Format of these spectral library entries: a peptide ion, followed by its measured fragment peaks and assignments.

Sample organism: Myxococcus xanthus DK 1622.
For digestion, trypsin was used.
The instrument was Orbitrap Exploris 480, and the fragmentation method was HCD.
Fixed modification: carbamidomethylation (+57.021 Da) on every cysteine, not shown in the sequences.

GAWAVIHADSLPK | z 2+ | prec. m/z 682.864
	258.124:21 <int. AW>
	315.145:71 <b3>
	358.190:12 <a4>
	384.207:14 <y7^2>
	386.183:96 <b4>
	444.282:28 <y4>
	457.259:14 <a5>
	485.252:51 <b5>
	490.284:12 <y9^2>
	506.234:16
	524.248:24
	525.801:26 <y10^2>
	559.311:12 <y5>
	618.842:30 <y11^2>
	619.336:31
	630.347:31 <y6>
	637.331:20
	684.729:11
	735.395:15 <b7>
	767.405:100 <y7>
	770.442:11
	770.921:21
	799.478:26
	807.435:15
	820.441:29
	843.779:17
	844.105:30
	844.433:23
	844.769:12
	880.489:91 <y8>
	884.500:14
	898.549:22
	899.987:12
	921.460:17 <b9>
	979.557:47 <y9>
	1008.489:15 <b10>
	1050.597:38 <y10>
	1054.581:13
	1103.565:32 <b11-H2O>
	1121.575:24 <b11>
Certainty: highly likely, 90%

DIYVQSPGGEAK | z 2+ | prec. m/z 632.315
	266.153:4
	284.164:6
	294.145:6
	312.155:16
	317.670:11
	330.166:5 <y3-NH3>
	374.219:5
	392.183:12 <b3>
	441.199:7
	524.234:10
	531.301:4
	537.285:4
	542.244:6
	558.289:11 <y6>
	595.282:4
	604.309:4
	613.294:5
	615.346:7
	617.317:4
	623.807:6 <precursor-NH3^2>
	634.331:100
	645.323:16 <y7>
	705.367:42
	717.378:4
	755.382:4
	756.354:8 <y8-NH3>
	757.370:5
	773.379:13 <y8>
	774.396:5
	779.402:5
	806.416:58
	820.370:12
	872.450:11 <y9>
	910.427:4
	917.452:8
	935.458:44
	1004.487:7
	1035.504:10
	1048.532:7
	1065.547:5
Certainty: almost certain, 99%